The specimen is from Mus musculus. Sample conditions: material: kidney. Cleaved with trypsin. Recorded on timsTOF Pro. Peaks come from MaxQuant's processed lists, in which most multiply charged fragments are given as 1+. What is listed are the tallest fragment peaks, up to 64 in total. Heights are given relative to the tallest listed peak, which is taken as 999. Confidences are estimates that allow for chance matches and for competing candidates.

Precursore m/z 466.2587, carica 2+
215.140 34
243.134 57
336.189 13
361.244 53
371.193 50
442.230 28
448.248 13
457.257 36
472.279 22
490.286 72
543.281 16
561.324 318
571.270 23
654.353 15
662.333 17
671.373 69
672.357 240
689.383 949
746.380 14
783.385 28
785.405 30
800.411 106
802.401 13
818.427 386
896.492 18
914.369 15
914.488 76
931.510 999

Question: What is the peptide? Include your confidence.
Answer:
  LEQAEK[+86.0368]K [0.90]

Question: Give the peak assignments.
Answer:
- a2, 215.140
- b2, 243.134
- y5-18^2+, 336.189
- y2, 361.244
- b3, 371.193
- b4, 442.230
- precursor-18^2+, 457.257
- y3-18, 472.279
- y3, 490.286
- a5, 543.281
- y4, 561.324
- b5, 571.270
- y5-18, 671.373
- y5-17, 672.357
- y5, 689.383
- b6, 785.405
- y6-18, 800.411
- y6, 818.427
- precursor, 931.510

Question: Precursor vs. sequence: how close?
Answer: Theory gives m/z 466.2584; the error is then +0.7 ppm.

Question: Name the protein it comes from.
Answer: Tropomyosin beta chain (Tpm2, P58774), residues 71 to 77.

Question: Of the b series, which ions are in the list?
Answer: b2, b3, b4, b5 and b6.

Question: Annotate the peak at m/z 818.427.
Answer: That's y6 at m/z 818.427, in other words the last 6 residues (EQAEKK), charge 1+.